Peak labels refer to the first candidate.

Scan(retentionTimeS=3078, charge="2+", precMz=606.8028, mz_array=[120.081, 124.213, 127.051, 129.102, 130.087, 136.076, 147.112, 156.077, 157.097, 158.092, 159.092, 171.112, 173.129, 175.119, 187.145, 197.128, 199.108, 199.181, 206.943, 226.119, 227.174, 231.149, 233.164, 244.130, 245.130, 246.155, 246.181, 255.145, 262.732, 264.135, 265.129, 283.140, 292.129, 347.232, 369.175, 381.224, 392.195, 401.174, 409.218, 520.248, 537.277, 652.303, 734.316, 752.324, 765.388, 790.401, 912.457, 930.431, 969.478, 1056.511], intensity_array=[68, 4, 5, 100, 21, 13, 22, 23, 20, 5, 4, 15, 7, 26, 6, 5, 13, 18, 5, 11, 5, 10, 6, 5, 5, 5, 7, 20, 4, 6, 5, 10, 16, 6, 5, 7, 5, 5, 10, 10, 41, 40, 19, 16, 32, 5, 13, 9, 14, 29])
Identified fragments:
- 175.119: y1+ +R
- 246.155: y2+ +A
- 409.218: y3+ +Y
- 537.277: y4+ +Q
- 652.303: y5+ +D
- 765.388: y6+ +L
- 912.457: y7+ +F
- 969.478: y8+ +G
- 1056.511: y9+ +S
- 157.097: b2+ +GV
- 244.130: b3+ +S
- 158.092: y1-NH3+
- 392.195: y3-NH3+
- 520.248: y4-NH3+
- 226.119: b3-H2O+
- 283.140: b4-H2O+
- 129.102: a2+
- 264.135: int QY-CO
- 292.129: int QY
- 120.081: imm(F)
- 136.076: imm(Y)
Assignment: GVSGFLDQYAR - 99%
Mods: none
Molecular formula: C54H81N15O17
Precursor error: -2.0 ppm
Intensity explained: 63%
Cleavages seen: 9 of 10
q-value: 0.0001
Order not shown by the fragments: G1-V2

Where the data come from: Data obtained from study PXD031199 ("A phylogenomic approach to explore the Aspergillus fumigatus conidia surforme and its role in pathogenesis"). Proteins were cut into peptides with trypsin. Data were collected on Q Exactive HF.